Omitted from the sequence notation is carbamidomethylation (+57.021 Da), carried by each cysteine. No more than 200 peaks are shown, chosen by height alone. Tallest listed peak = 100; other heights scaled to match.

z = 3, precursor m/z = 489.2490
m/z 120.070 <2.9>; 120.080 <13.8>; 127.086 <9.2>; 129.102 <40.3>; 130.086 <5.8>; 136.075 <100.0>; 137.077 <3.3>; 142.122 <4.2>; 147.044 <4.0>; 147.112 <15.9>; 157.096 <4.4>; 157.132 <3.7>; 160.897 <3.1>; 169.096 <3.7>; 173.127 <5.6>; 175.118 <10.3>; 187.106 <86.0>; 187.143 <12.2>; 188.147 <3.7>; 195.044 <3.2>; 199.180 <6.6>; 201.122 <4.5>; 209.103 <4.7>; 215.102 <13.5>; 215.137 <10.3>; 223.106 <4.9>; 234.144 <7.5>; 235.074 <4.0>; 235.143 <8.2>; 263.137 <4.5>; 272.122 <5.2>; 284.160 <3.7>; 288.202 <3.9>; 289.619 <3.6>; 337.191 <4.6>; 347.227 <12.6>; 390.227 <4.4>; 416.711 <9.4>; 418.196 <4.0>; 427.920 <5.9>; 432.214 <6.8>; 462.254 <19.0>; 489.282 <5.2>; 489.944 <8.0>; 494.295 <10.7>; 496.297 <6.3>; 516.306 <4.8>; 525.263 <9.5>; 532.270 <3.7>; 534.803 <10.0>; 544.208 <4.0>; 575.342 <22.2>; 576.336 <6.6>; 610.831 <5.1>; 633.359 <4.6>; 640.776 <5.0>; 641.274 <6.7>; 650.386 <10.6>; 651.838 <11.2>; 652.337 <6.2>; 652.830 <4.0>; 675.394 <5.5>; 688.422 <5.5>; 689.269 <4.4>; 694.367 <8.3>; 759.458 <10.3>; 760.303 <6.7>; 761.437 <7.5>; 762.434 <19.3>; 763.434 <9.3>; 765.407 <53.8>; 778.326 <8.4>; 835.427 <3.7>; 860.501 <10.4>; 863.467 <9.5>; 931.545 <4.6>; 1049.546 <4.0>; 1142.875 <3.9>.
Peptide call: YSM[+15.9949]HATALLDSLK
How sure: high
PTMs: oxidation on M3
Theoretical neutral mass: 1464.7283 Da
Mass error: -2.1 ppm
Matched intensity: 37%
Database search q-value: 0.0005
Neutral mass: 1464.725 Da
Matched peaks:
136.075 → Imm-Y
129.102 → y1-H2O
575.342 → y5
462.254 → y4
147.112 → y1
347.227 → y3
651.838 → y12++
860.501 → y8
759.458 → y7
534.803 → y10++
778.326 → b7
760.303 → b7-H2O
652.337 → y12++ M+1
130.086 → y1-NH3
688.422 → y6
223.106 → a2
931.545 → y9
689.269 → b6-H2O
137.077 → Imm-Y M+1

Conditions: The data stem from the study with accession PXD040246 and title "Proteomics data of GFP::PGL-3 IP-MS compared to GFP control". This sample is of Caenorhabditis elegans origin. Proteins were proteolysed with trypsin. Peptides were fragmented with HCD and the spectra were recorded on Orbitrap Exploris 480.